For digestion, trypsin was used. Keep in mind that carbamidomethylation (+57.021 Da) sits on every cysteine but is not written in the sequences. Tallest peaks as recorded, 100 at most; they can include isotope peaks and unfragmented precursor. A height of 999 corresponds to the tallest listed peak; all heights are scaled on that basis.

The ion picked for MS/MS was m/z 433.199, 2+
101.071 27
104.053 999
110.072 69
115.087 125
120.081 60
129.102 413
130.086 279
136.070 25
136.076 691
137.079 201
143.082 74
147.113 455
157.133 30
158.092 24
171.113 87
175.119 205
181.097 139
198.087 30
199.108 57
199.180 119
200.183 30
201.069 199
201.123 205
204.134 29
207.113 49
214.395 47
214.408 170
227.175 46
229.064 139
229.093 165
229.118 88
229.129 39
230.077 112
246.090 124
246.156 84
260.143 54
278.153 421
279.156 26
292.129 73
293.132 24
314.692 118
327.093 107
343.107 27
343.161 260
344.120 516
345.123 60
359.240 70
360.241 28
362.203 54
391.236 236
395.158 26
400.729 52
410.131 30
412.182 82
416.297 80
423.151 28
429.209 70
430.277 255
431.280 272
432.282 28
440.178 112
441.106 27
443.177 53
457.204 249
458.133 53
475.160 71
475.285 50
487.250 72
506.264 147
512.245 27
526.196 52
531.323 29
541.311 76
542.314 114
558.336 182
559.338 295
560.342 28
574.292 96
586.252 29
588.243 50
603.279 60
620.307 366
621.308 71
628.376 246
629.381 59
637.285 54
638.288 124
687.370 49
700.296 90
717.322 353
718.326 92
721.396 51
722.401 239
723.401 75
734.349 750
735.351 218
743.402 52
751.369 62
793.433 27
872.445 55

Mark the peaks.
147.113 y1+, 278.153 y2+, 391.236 y3+, 506.264 y4+, 620.307 y5+, 734.349 y6+, 246.090 b2+, 475.160 b4+, 588.243 b5+, 129.102 y1-H2O+, 130.086 y1-NH3+, 260.143 y2-H2O+, 603.279 y5-NH3+, 717.322 y6-NH3+, 229.064 b2-NH3+, 343.107 b3-NH3+, 458.133 b4-NH3+, 343.161 internal NDL, 344.120 internal NND, 457.204 internal NNDL, 104.053 imm. M, 279.156 y2+ M+1, 345.123 internal NND M+1, 621.308 y5+ M+1, 718.326 y6-NH3+ M+1, 735.351 y6+ M+1

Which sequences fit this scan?
- MNNDLMK (prob. 0.99)

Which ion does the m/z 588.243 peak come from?
m/z 588.243 is due to b5+, that is, the first 5 residues (MNNDL), charge 1+.

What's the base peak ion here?
At m/z 104.053 the ion is imm. M, which denotes the immonium ion of methionine.

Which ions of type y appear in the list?
y1, y2, y3, y4, y5 and y6.